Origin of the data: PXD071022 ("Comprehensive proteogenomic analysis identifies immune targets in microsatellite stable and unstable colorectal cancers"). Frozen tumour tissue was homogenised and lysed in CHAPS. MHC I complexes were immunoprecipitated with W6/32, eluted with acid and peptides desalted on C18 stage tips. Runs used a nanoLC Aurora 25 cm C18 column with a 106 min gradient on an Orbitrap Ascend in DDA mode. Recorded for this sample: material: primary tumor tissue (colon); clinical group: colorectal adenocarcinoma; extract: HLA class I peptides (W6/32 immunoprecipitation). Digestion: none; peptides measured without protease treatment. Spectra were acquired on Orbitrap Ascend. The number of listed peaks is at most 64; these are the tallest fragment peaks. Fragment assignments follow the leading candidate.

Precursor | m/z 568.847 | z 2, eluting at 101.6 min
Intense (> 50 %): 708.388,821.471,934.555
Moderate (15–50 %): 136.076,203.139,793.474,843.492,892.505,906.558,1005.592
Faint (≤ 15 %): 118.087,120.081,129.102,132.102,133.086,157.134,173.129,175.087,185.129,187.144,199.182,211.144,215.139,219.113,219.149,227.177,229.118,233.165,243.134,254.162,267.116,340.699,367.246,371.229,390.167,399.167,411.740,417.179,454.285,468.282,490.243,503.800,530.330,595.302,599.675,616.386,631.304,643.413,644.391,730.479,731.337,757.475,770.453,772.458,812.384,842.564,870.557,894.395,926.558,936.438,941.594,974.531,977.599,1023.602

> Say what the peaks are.
132.102 -> y1, 203.139 -> y2, 770.453 -> y7, 926.558 -> y8, 1023.602 -> y9, 211.144 -> b2, 367.246 -> b3, 708.388 -> b6, 821.471 -> b7, 934.555 -> b8, 1005.592 -> b9, 185.129 -> y2-H2O, 644.391 -> b6-CH4SO, 757.475 -> b7-CH4SO, 870.557 -> b8-CH4SO, 941.594 -> b9-CH4SO, 793.474 -> a7, 906.558 -> a8, 977.599 -> a9, 199.182 -> internal-LL-CO, 227.177 -> internal-LL, 254.162 -> internal-PR, 595.302 -> internal-PRPPM(ox)

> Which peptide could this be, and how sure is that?
LPRPPM(ox)LLAL (confidence 99%)
Probable second peptide in the scan: YMAELIERL/2 at m/z 569.30, with 530.330 -> y4, 643.413 -> y5, 772.458 -> y6, 843.492 -> y7, 974.531 -> y8